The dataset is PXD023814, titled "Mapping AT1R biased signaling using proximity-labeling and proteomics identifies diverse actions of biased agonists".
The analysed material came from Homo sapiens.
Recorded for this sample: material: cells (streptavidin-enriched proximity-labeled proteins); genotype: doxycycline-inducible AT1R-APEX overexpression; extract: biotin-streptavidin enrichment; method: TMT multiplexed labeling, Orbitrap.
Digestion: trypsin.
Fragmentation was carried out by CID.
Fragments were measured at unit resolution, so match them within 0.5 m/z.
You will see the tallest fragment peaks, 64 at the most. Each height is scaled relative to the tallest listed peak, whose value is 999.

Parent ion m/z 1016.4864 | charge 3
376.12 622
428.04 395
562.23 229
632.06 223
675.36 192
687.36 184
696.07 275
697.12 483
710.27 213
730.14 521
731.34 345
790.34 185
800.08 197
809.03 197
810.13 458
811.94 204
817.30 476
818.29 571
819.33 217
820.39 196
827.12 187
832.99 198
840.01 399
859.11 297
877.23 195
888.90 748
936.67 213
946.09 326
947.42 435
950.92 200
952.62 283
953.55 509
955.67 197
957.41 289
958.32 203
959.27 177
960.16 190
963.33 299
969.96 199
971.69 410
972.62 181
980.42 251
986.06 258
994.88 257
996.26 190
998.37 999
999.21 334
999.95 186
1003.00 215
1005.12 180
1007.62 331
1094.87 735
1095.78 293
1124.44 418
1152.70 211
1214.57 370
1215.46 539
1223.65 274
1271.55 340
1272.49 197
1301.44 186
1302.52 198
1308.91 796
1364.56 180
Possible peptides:
1. (ac)-MEEPQSDPSVEPPLSQETFSDLWK(tmt) - firm
Modifications: acetylation on the N-terminus and a TMT 6/10/11-plex tag on K24
Chemical formula: C132[13C]4H204N29[15N]O47S
Theoretical neutral mass: 3046.4320 Da
Precursor error: +1.7 ppm
Bonds covered: 11 of 23
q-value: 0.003
Source protein: Cellular tumor antigen p53 (TP53, P04637)
Position in protein: 1-24
Organism: Homo sapiens
Annotated peaks:
376.12 622 y1
428.04 395 ?
562.23 229 y2
632.06 223 ?
675.36 192 y3
687.36 184 ?
696.07 275 ?
697.12 483 ?
710.27 213 ?
730.14 521 ?
731.34 345 ?
790.34 185 y4
800.08 197 ?
809.03 197 ?
810.13 458 ?
811.94 204 ?
817.30 476 ?
818.29 571 ?
819.33 217 ?
820.39 196 ?
827.12 187 ?
832.99 198 ?
840.01 399 ?
859.11 297 b7
877.23 195 y5
888.90 748 y13^2
936.67 213 ?
946.09 326 ?
947.42 435 ?
950.92 200 ?
952.62 283 ?
953.55 509 y14^2
955.67 197 ?
957.41 289 ?
958.32 203 ?
959.27 177 ?
960.16 190 ?
963.33 299 ?
969.96 199 ?
971.69 410 ?
972.62 181 ?
980.42 251 ?
986.06 258 ?
994.88 257 ?
996.26 190 ?
998.37 999 ?
999.21 334 ?
999.95 186 ?
1003.00 215 y15^2
1005.12 180 ?
1007.62 331 ?
1094.87 735 y17^2
1095.78 293 ?
1124.44 418 b10-H2O
1152.70 211 y18^2
1214.57 370 ?
1215.46 539 ?
1223.65 274 ?
1271.55 340 b11
1272.49 197 b11 13C
1301.44 186 ?
1302.52 198 ?
1308.91 796 y21^2
1364.56 180 ?